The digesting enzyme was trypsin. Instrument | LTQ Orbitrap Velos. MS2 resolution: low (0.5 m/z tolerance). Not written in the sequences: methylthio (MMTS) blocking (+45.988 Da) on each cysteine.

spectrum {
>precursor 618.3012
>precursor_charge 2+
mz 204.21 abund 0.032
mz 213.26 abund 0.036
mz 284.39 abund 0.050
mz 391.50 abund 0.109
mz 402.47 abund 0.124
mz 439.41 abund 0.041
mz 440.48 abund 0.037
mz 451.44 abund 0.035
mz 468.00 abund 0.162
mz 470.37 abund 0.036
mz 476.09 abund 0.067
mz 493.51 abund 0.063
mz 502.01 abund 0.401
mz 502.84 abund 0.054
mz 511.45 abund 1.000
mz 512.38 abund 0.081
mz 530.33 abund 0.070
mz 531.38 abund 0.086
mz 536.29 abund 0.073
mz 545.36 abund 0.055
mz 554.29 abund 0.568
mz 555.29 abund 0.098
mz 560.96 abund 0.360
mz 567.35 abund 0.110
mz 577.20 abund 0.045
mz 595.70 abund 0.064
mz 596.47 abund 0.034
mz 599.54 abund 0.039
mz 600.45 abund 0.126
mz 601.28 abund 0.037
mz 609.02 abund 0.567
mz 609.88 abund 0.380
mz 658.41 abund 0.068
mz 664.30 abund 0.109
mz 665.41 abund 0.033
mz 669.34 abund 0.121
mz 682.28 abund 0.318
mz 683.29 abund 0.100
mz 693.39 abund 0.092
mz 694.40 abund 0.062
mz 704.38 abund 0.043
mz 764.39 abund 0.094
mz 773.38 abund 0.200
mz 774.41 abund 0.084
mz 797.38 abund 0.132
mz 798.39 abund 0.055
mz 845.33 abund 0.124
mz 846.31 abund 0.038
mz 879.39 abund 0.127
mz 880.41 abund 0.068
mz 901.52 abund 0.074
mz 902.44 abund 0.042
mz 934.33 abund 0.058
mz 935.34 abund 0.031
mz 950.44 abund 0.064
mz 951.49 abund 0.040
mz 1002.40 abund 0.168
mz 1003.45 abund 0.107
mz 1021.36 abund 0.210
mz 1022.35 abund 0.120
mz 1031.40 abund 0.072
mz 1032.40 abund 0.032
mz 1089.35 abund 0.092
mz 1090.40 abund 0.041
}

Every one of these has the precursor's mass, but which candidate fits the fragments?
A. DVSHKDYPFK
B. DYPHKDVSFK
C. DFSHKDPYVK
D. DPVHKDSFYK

Option A: DVSHKDYPFK. Ion types: b and y; matched: 16 for A, 4 for B, 3 for C and 6 for D.

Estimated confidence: high, 90%
Peak annotations:
mz,ion
468.00,y7++
511.45,y8++
536.29,y4-H2O+
554.29,y4+
555.29,y4+ M+1
560.96,y9++
567.35,b5+
609.02,prec-H2O++
664.30,b6-H2O+
669.34,y5+
682.28,b6+
683.29,b6+ M+1
797.38,y6+
798.39,y6+ M+1
845.33,b7+
846.31,b7+ M+1
1021.36,y8+
1022.35,y8+ M+1
1089.35,b9+
1090.40,b9+ M+1